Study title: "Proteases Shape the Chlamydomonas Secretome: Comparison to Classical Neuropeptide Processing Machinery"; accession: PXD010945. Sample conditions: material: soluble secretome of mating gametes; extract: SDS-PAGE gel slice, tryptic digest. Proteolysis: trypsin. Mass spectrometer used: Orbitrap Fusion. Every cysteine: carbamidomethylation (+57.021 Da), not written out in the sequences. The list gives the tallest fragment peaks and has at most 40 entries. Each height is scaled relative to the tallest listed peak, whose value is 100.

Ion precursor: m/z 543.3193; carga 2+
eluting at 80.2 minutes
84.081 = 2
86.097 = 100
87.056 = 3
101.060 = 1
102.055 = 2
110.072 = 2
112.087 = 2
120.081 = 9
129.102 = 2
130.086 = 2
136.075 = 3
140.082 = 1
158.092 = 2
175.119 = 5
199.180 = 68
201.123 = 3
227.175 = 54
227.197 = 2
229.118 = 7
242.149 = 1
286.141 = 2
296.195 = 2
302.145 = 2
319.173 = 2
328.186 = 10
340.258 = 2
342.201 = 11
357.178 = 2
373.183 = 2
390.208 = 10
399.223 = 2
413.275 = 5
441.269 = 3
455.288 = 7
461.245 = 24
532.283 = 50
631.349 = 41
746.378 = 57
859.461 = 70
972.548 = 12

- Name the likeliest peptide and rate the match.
  ILLDVAAASGR, 99%

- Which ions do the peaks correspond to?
  175.119 y1, 319.173 y3, 390.208 y4, 461.245 y5, 532.283 y6, 631.349 y7, 746.378 y8, 859.461 y9, 972.548 y10, 227.175 b2, 340.258 b3, 455.288 b4, 158.092 y1-NH3, 302.145 y3-NH3, 373.183 y4-NH3, 199.180 a2, 201.123 int. LD-CO, 229.118 int. LD, 242.149 int. VAA, 286.141 int. DVA, 328.186 int. LDV, 342.201 int. LLD, 357.178 int. DVAA, 399.223 int. LDVA, 441.269 int. LLDV, 86.097 L/I immonium, 112.087 R-NH3 immonium

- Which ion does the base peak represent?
  It is L/I immonium at m/z 86.097: the immonium ion of leucine or isoleucine.

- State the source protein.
  Uncharacterized protein (CHLRE_13g576400v5, A8HT91), residues 168 to 178.